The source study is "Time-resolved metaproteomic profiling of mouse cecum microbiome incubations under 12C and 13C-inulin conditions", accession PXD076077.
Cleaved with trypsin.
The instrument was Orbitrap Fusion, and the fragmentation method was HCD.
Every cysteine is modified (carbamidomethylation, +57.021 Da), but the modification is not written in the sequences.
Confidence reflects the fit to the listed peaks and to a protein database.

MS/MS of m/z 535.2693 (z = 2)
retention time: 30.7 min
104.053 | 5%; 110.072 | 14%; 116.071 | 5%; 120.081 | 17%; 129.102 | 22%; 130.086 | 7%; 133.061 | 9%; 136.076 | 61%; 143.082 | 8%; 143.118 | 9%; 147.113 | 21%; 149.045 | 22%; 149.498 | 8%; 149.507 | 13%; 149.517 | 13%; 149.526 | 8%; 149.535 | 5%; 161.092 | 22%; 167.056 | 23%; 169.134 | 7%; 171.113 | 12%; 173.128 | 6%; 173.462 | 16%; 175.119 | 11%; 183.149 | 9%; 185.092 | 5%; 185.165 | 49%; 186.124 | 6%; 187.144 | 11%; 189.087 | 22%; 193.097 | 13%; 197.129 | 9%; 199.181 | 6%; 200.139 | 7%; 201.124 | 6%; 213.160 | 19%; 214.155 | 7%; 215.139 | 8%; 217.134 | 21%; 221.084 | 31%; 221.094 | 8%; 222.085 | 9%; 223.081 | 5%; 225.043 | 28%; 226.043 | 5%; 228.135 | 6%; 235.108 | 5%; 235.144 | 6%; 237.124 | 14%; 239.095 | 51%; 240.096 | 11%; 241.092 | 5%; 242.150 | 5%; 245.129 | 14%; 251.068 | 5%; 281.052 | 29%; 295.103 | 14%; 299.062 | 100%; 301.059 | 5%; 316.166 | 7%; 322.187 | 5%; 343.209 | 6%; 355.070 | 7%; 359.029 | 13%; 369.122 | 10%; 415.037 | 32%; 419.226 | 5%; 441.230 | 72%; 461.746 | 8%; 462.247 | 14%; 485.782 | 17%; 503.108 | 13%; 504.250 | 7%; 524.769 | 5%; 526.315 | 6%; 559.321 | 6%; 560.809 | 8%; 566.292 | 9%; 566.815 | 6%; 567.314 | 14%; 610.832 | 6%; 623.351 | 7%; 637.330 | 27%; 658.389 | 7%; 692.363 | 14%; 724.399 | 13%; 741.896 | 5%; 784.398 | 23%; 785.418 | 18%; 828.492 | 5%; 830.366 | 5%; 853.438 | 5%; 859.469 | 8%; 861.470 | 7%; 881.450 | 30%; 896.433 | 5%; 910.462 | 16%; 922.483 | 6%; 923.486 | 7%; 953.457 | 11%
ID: TSPFAFTGNK
Certainty: confident
Mods: none
Share of listed intensity explained: 20%
Ion assignments: 147.113 y1, 419.226 y4, 566.292 y5, 637.330 y6, 784.398 y7, 881.450 y8, 441.230 y8 2+, 189.087 b2, 504.250 b5, 129.102 y1-H2O, 130.086 y1-NH3, 161.092 a2, 120.081 immonium F